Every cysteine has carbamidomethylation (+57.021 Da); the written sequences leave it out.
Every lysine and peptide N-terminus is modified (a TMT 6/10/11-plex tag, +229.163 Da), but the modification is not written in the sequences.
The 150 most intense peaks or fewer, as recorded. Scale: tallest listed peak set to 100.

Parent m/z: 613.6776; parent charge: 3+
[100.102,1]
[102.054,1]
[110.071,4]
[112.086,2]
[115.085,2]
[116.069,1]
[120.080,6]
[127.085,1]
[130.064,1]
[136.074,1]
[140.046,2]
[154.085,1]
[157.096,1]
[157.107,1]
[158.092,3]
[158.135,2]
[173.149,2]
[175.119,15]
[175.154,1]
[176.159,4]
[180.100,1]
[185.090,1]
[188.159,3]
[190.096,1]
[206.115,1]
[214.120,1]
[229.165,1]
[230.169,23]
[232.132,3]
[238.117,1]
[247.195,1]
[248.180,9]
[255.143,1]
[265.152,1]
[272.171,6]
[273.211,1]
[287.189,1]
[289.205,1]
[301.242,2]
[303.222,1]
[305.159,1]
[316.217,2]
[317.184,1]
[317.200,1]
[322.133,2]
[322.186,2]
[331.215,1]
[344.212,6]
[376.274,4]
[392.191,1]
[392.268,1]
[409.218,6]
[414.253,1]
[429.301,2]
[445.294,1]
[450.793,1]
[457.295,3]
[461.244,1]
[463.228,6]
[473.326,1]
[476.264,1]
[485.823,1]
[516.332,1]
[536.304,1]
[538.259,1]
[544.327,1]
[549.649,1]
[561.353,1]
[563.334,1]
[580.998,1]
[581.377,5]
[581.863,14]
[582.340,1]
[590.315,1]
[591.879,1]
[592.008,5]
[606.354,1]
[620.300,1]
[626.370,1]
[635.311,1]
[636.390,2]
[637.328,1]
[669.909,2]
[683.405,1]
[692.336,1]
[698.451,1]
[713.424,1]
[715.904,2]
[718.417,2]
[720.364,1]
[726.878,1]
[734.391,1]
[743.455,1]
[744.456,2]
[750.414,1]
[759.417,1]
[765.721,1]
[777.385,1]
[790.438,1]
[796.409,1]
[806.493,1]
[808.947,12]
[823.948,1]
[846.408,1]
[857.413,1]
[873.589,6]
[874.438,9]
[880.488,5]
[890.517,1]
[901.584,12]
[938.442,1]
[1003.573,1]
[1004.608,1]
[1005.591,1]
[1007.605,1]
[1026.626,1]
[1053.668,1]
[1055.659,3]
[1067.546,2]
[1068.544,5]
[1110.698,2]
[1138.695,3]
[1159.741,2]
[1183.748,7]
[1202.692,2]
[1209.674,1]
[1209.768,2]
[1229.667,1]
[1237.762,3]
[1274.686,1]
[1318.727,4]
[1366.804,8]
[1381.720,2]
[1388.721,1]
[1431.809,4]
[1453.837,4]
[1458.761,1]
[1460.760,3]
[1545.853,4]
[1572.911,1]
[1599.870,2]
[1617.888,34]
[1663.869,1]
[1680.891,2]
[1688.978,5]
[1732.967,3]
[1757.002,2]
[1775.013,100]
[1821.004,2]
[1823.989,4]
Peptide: NISKPGM[Oxidation]VESFR
ID confidence: 99%
Mods: oxidation on M7 | Error: -0.9 ppm | Explained intensity: 30% | Backbone bonds with an ion: 10 of 11 | Taxon: Nematostella vectensis | Measured neutral mass: 1838.011 Da | Residues the ladder does not order: P5-G6
Matched peaks: 102.054: immonium E, 112.086: immonium R-NH3, 120.080: immonium F, 157.107: y1-H2O, 158.092: y1-NH3, 175.119: y1, 230.169: cleaved tag, 305.159: y2-NH3, 316.217: a1, 322.186: y2, 344.212: b1, 392.191: y3-NH3, 409.218: y3, 429.301: a2, 457.295: b2, 516.332: a3, 538.259: y4, 544.327: b3, 620.300: y5-NH3, 637.328: y5, 715.904: b9²⁺, 720.364: y6-CH4SO, 750.414: b10-H2O²⁺, 759.417: b10²⁺, 777.385: y7-CH4SO, 823.948: b11-H2O²⁺, 873.589: a4, 874.438: y8-CH4SO, 901.584: b4, 938.442: y8, 1055.659: b6, 1138.695: b7-CH4SO, 1202.692: b7, 1237.762: b8-CH4SO, 1318.727: y10-CH4SO, 1366.804: b9-CH4SO, 1431.809: y11-CH4SO, 1453.837: b10-CH4SO

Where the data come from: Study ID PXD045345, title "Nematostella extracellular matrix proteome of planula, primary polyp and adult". Sample: Nematostella vectensis. enzyme=trypsin. Acquired on Q Exactive.